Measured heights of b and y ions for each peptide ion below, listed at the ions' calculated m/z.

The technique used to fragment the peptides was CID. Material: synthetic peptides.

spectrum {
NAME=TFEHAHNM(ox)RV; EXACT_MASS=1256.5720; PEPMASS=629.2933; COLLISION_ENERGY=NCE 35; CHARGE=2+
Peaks
<p m="372.185" h="62"/> <y6^2>
<p m="378.166" h="62"/> <b3>
<p m="440.714" h="687"/> <y7^2>
<p m="505.235" h="375"/> <y8^2>
<p m="515.225" h="437"/> <b4>
<p m="535.266" h="562"/> <y4>
<p m="570.754" h="687"/> <b9^2>
<p m="578.769" h="250"/> <y9^2>
<p m="586.262" h="874"/> <b5>
<p m="672.325" h="999"/> <y5>
<p m="723.321" h="437"/> <b6>
<p m="743.362" h="937"/> <y6>
<p m="837.364" h="125"/> <b7>
<p m="880.421" h="375"/> <y7>
<p m="1009.463" h="62"/> <y8>
}

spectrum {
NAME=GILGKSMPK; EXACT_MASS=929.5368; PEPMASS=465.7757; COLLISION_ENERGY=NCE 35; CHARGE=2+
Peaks
<p m="147.113" h="38"/> <y1>
<p m="171.113" h="115"/> <b2>
<p m="244.166" h="173"/> <y2>
<p m="284.197" h="38"/> <b3>
<p m="341.218" h="19"/> <b4>
<p m="375.206" h="38"/> <y3>
<p m="380.723" h="999"/> <y7^2>
<p m="437.265" h="96"/> <y8^2>
<p m="556.345" h="38"/> <b6>
<p m="590.333" h="58"/> <y5>
<p m="647.354" h="461"/> <y6>
<p m="687.386" h="154"/> <b7>
<p m="760.439" h="365"/> <y7>
<p m="784.439" h="58"/> <b8>
}

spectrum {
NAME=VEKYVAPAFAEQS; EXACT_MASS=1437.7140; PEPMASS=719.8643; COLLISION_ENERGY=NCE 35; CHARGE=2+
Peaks
<p m="234.108" h="30"/> <y2>
<p m="357.213" h="30"/> <b3>
<p m="363.151" h="20"/> <y3>
<p m="434.188" h="50"/> <y4>
<p m="520.277" h="60"/> <b4>
<p m="538.792" h="10"/> <b10^2>
<p m="581.257" h="70"/> <y5>
<p m="603.314" h="40"/> <b11^2>
<p m="605.809" h="20"/> <y11^2>
<p m="619.345" h="589"/> <b5>
<p m="652.294" h="30"/> <y6>
<p m="667.343" h="170"/> <b12^2>
<p m="670.330" h="20"/> <y12^2>
<p m="690.382" h="959"/> <b6>
<p m="749.346" h="999"/> <y7>
<p m="787.435" h="30"/> <b7>
<p m="820.384" h="709"/> <y8>
<p m="858.472" h="100"/> <b8>
<p m="919.452" h="40"/> <y9>
<p m="1005.540" h="270"/> <b9>
<p m="1076.578" h="110"/> <b10>
<p m="1082.515" h="100"/> <y10>
<p m="1205.620" h="130"/> <b11>
<p m="1210.610" h="50"/> <y11>
}

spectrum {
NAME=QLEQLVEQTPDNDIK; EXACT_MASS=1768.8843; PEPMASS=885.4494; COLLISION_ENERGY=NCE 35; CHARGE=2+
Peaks
<p m="260.197" h="10"/> <y2>
<p m="371.193" h="50"/> <b3>
<p m="375.224" h="30"/> <y3>
<p m="489.267" h="60"/> <y4>
<p m="499.251" h="20"/> <b4>
<p m="604.294" h="20"/> <y5>
<p m="612.335" h="100"/> <b5>
<p m="700.357" h="30"/> <y12^2>
<p m="701.346" h="999"/> <y6>
<p m="711.404" h="230"/> <b6>
<p m="764.878" h="40"/> <y13^2>
<p m="802.394" h="609"/> <y7>
<p m="821.420" h="20"/> <y14^2>
<p m="840.446" h="170"/> <b7>
<p m="930.453" h="230"/> <y8>
<p m="968.505" h="240"/> <b8>
<p m="1059.495" h="849"/> <y9>
<p m="1069.552" h="470"/> <b9>
<p m="1158.564" h="380"/> <y10>
<p m="1166.605" h="20"/> <b10>
<p m="1271.648" h="120"/> <y11>
<p m="1281.632" h="50"/> <b11>
<p m="1395.675" h="20"/> <b12>
<p m="1399.706" h="70"/> <y12>
<p m="1510.702" h="80"/> <b13>
<p m="1528.749" h="50"/> <y13>
<p m="1623.786" h="60"/> <b14>
}

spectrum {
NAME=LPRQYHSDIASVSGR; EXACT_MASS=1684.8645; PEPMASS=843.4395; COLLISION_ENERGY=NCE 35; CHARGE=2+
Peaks
<p m="319.172" h="10"/> <y3>
<p m="367.245" h="30"/> <b3>
<p m="418.241" h="20"/> <y4>
<p m="441.733" h="10"/> <b7^2>
<p m="495.304" h="20"/> <b4>
<p m="499.246" h="70"/> <b8^2>
<p m="505.273" h="40"/> <y5>
<p m="555.788" h="30"/> <b9^2>
<p m="576.310" h="40"/> <y6>
<p m="591.307" h="40"/> <b10^2>
<p m="596.291" h="10"/> <y11^2>
<p m="634.823" h="40"/> <b11^2>
<p m="658.367" h="40"/> <b5>
<p m="660.321" h="20"/> <y12^2>
<p m="684.357" h="20"/> <b12^2>
<p m="689.394" h="999"/> <y7>
<p m="727.873" h="80"/> <b13^2>
<p m="738.371" h="410"/> <y13^2>
<p m="756.384" h="50"/> <b14^2>
<p m="786.898" h="120"/> <y14^2>
<p m="795.426" h="80"/> <b6>
<p m="804.421" h="110"/> <y8>
<p m="882.458" h="20"/> <b7>
<p m="891.453" h="90"/> <y9>
<p m="997.485" h="929"/> <b8>
<p m="1028.512" h="120"/> <y10>
<p m="1110.569" h="40"/> <b9>
<p m="1181.606" h="50"/> <b10>
<p m="1191.575" h="110"/> <y11>
<p m="1319.634" h="140"/> <y12>
<p m="1367.707" h="30"/> <b12>
<p m="1511.760" h="50"/> <b14>
}

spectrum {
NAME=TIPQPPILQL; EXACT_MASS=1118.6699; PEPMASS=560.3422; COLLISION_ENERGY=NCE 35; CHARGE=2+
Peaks
<p m="215.139" h="70"/> <b2>
<p m="260.160" h="80"/> <y2>
<p m="373.245" h="290"/> <y3>
<p m="440.250" h="549"/> <b4>
<p m="486.329" h="30"/> <y4>
<p m="537.303" h="100"/> <b5>
<p m="583.381" h="40"/> <y5>
<p m="680.434" h="999"/> <y6>
<p m="747.440" h="320"/> <b7>
<p m="860.524" h="130"/> <b8>
<p m="905.545" h="140"/> <y8>
<p m="988.583" h="60"/> <b9>
}

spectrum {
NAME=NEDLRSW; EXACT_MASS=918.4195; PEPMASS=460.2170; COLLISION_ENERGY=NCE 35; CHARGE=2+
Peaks
<p m="205.097" h="833"/> <y1>
<p m="244.093" h="427"/> <b2>
<p m="292.129" h="219"/> <y2>
<p m="314.656" h="42"/> <b5^2>
<p m="338.674" h="21"/> <y5^2>
<p m="358.172" h="114"/> <b6^2>
<p m="359.120" h="125"/> <b3>
<p m="403.196" h="135"/> <y6^2>
<p m="448.230" h="323"/> <y3>
<p m="472.204" h="83"/> <b4>
<p m="561.314" h="302"/> <y4>
<p m="628.305" h="114"/> <b5>
<p m="676.341" h="999"/> <y5>
<p m="715.337" h="884"/> <b6>
<p m="805.384" h="42"/> <y6>
}

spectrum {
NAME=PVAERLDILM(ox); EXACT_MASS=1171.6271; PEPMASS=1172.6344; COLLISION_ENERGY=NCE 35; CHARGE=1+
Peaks
<p m="397.208" h="20"/> <b4>
<p m="553.309" h="80"/> <b5>
<p m="620.332" h="10"/> <y5>
<p m="666.393" h="50"/> <b6>
<p m="776.433" h="150"/> <y6>
<p m="781.420" h="999"/> <b7>
<p m="894.504" h="270"/> <b8>
<p m="1007.588" h="689"/> <b9>
<p m="1075.582" h="20"/> <y9>
}

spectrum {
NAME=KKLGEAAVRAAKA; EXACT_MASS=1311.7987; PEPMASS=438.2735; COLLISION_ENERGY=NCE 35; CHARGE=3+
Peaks
<p m="129.102" h="114"/> <b2^2>
<p m="257.197" h="57"/> <b2>
<p m="343.719" h="29"/> <y7^2>
<p m="360.224" h="57"/> <y4>
<p m="370.281" h="29"/> <b3>
<p m="379.238" h="228"/> <y8^2>
<p m="399.248" h="29"/> <b8^2>
<p m="427.303" h="314"/> <b4>
<p m="472.270" h="228"/> <y10^2>
<p m="516.325" h="29"/> <y5>
<p m="528.812" h="999"/> <y11^2>
<p m="548.335" h="228"/> <b11^2>
<p m="556.345" h="86"/> <b5>
<p m="592.859" h="970"/> <y12^2>
<p m="612.383" h="171"/> <b12^2>
<p m="615.394" h="57"/> <y6>
<p m="686.431" h="29"/> <y7>
}

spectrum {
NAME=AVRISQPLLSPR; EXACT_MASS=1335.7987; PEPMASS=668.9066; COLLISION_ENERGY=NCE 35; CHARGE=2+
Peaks
<p m="272.172" h="159"/> <y2>
<p m="327.214" h="333"/> <b3>
<p m="328.198" h="63"/> <b6^2>
<p m="341.716" h="63"/> <y6^2>
<p m="359.204" h="206"/> <y3>
<p m="376.724" h="95"/> <b7^2>
<p m="405.745" h="32"/> <y7^2>
<p m="433.266" h="63"/> <b8^2>
<p m="440.298" h="79"/> <b4>
<p m="449.261" h="48"/> <y8^2>
<p m="472.288" h="111"/> <y4>
<p m="489.808" h="32"/> <b9^2>
<p m="505.803" h="32"/> <y9^2>
<p m="527.330" h="95"/> <b5>
<p m="533.324" h="32"/> <b10^2>
<p m="581.851" h="48"/> <b11^2>
<p m="583.854" h="159"/> <y10^2>
<p m="585.372" h="63"/> <y5>
<p m="633.388" h="412"/> <y11^2>
<p m="655.389" h="523"/> <b6>
<p m="682.425" h="936"/> <y6>
<p m="752.441" h="48"/> <b7>
<p m="810.483" h="222"/> <y7>
<p m="865.525" h="317"/> <b8>
<p m="897.515" h="999"/> <y8>
<p m="978.609" h="666"/> <b9>
<p m="1010.599" h="904"/> <y9>
<p m="1065.641" h="602"/> <b10>
<p m="1162.694" h="111"/> <b11>
}

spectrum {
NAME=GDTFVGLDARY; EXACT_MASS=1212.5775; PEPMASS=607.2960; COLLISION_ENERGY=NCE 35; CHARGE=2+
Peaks
<p m="182.081" h="20"/> <y1>
<p m="274.103" h="30"/> <b3>
<p m="338.182" h="50"/> <y2>
<p m="409.219" h="110"/> <y3>
<p m="421.172" h="70"/> <b4>
<p m="470.748" h="20"/> <y8^2>
<p m="516.759" h="380"/> <b10^2>
<p m="520.240" h="400"/> <b5>
<p m="521.272" h="190"/> <y9^2>
<p m="524.246" h="290"/> <y4>
<p m="577.262" h="60"/> <b6>
<p m="578.785" h="20"/> <y10^2>
<p m="637.330" h="120"/> <y5>
<p m="690.346" h="200"/> <b7>
<p m="694.352" h="999"/> <y6>
<p m="793.420" h="320"/> <y7>
<p m="805.373" h="60"/> <b8>
<p m="876.410" h="40"/> <b9>
<p m="940.489" h="50"/> <y8>
<p m="1032.511" h="180"/> <b10>
}

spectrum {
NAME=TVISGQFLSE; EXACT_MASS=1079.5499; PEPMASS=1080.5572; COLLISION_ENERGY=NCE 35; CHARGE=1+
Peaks
<p m="348.177" h="22"/> <y3>
<p m="401.239" h="11"/> <b4>
<p m="458.261" h="34"/> <b5>
<p m="495.245" h="67"/> <y4>
<p m="586.320" h="202"/> <b6>
<p m="623.304" h="56"/> <y5>
<p m="680.325" h="180"/> <y6>
<p m="733.388" h="696"/> <b7>
<p m="767.357" h="471"/> <y7>
<p m="846.472" h="999"/> <b8>
<p m="880.441" h="674"/> <y8>
<p m="933.504" h="618"/> <b9>
}